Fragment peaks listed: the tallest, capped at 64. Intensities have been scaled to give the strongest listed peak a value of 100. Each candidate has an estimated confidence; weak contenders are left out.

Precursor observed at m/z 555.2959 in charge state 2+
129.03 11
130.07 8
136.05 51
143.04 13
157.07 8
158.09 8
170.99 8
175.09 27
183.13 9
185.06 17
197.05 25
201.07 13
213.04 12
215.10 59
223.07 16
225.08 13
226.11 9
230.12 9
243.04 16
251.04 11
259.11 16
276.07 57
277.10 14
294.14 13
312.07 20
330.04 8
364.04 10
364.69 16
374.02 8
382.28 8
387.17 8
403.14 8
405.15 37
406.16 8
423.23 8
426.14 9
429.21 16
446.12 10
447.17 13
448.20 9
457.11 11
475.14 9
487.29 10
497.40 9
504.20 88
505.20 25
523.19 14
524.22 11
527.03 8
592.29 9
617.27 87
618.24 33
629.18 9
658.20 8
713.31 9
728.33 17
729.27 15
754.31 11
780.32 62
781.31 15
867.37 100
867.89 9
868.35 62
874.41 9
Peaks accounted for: 136.05 is Imm-Y | 157.07 is y1-18 | 158.09 is y1-17 | 175.09 is y1 | 215.10 is a2 | 225.08 is b2-18 | 243.04 is b2 | 276.07 is y2 | 312.07 is b3-18 | 330.04 is b3 | 387.17 is y3-18 | 405.15 is y3 | 406.16 is y3+i | 475.14 is b4-18 | 504.20 is y4 | 505.20 is y4+i | 617.27 is y5 | 618.24 is y5+i | 780.32 is y6 | 781.31 is y6+i | 867.37 is y7
Candidate peptides:
1. ELSYLVETR: very high, 99%
Modified residues: none | Formula: C49H80N12O17 | Precursor error: +0.7 ppm | Share of listed intensity explained: 58% | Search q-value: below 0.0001 | Organism: Trichodesmium erythraeum | Observed mass: 1108.577 Da

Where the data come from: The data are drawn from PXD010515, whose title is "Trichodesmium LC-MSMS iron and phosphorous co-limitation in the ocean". Material from Trichodesmium erythraeum IMS101 was analysed. Sample details: strain: IMS101. Proteolytic enzyme: trypsin. For these measurements the instrument was Orbitrap Fusion. Fragment m/z values are accurate only to about 0.5.